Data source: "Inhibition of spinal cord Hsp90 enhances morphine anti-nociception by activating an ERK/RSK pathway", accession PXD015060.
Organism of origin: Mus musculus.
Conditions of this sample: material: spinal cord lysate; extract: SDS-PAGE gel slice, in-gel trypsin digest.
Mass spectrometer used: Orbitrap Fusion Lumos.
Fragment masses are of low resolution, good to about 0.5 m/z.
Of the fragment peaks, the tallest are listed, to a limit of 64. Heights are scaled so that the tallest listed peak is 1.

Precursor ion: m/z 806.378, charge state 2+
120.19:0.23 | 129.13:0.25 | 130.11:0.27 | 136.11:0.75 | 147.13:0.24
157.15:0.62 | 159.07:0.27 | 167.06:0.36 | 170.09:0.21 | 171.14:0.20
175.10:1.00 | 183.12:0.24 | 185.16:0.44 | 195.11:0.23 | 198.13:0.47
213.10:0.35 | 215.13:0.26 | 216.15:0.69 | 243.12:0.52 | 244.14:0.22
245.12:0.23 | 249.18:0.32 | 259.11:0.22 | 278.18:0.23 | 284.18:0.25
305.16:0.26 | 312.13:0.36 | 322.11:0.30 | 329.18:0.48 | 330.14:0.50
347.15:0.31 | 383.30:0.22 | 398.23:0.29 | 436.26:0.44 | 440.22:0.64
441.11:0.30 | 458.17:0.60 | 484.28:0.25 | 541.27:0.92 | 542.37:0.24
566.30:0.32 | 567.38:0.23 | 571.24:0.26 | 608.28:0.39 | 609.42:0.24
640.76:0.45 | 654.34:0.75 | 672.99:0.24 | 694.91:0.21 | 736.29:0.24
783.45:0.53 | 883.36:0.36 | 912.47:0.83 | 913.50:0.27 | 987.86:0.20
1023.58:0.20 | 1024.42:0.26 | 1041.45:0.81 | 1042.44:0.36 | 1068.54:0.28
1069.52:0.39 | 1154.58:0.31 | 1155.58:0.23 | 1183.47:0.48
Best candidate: (-nh3)-QMSQLEEELGTAHR
Certainty: confident
Lower-ranked matches: none in contention
Mods: ammonia loss on the N-terminus; Chemical formula: C66H106N20O25S; Explained intensity: 45%; From protein: Liprin-alpha-3 (Ppfia3, P60469); Residues: 262-275
Peak identities:
175.10	y1
312.13	y2
383.30	y3
484.28	y4
541.27	y5
654.34	y6
783.45	y7
912.47	y8
1041.45	y9
1154.58	y10
243.12	b2
330.14	b3
458.17	b4
571.24	b5
157.15	y1-H2O
1024.42	y9-NH3
440.22	b4-H2O
215.13	a2
542.37	y5 iso1
913.50	y8 iso1
1042.44	y9 iso1
1155.58	y10 iso1